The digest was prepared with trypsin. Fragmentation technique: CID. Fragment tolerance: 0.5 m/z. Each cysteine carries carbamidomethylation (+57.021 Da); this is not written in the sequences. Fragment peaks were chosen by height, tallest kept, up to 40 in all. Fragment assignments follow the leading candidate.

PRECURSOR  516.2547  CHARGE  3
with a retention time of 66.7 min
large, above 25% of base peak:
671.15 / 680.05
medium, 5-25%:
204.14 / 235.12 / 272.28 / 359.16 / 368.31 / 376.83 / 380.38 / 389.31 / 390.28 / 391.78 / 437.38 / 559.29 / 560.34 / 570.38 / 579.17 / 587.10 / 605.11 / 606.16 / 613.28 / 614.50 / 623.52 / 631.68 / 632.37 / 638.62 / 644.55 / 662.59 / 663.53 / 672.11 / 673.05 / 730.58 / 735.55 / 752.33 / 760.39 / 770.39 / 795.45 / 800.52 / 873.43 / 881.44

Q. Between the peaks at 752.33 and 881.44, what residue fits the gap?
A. Peak-to-peak difference 129.11; matches glutamate (E), residue mass 129.04.

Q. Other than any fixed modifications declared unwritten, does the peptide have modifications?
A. No.

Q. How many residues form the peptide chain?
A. A total of 14 residues.

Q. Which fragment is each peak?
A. {"204.14": "y2", "376.83": "y7++", "389.31": "b7-H2O++", "570.38": "b10-H2O++", "623.52": "y11++", "663.53": "b12-H2O++", "680.05": "y12++", "730.58": "y13++", "752.33": "y7", "795.45": "b7", "881.44": "y8"}

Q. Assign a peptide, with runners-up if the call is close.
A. STLNHIEFNTADGK (confidence 99%)

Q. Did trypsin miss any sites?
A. None present.